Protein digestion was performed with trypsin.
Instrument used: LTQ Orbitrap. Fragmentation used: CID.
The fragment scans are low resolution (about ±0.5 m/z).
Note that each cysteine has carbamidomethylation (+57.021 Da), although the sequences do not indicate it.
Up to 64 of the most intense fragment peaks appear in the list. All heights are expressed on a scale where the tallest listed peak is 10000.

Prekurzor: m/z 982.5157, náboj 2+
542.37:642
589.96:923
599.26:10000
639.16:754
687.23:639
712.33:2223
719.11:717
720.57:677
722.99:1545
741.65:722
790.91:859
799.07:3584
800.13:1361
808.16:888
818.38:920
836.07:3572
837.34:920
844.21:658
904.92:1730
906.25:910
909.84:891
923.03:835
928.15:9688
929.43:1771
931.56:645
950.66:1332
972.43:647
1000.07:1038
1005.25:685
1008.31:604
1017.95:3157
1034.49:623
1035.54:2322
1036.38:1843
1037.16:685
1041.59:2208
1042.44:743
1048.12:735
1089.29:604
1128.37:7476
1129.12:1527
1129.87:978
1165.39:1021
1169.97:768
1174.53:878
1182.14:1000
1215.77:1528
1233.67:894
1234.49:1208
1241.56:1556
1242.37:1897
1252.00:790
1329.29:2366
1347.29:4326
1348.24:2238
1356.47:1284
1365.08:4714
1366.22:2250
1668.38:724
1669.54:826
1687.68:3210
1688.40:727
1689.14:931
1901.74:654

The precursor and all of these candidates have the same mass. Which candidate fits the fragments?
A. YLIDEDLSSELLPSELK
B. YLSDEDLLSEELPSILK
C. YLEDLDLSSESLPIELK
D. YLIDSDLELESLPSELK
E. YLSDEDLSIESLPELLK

Candidate E, YLSDEDLSIESLPELLK.

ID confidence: 0.99
What each peak is: y5 (599.26); y6 (712.33); y7 (799.07); y8 (928.15); y9 (1041.59); y10 (1128.37); y11 (1241.56); y12 (1356.47); y15 (1687.68); y15^2 (844.21); b6 (722.99); b7 (836.07); b8 (923.03); b10 (1165.39); b5-H2O (589.96); b7-H2O (818.38); b11-H2O (1234.49); a7 (808.16); a9 (1008.31); y7 M+1 (800.13); y9 M+1 (1042.44)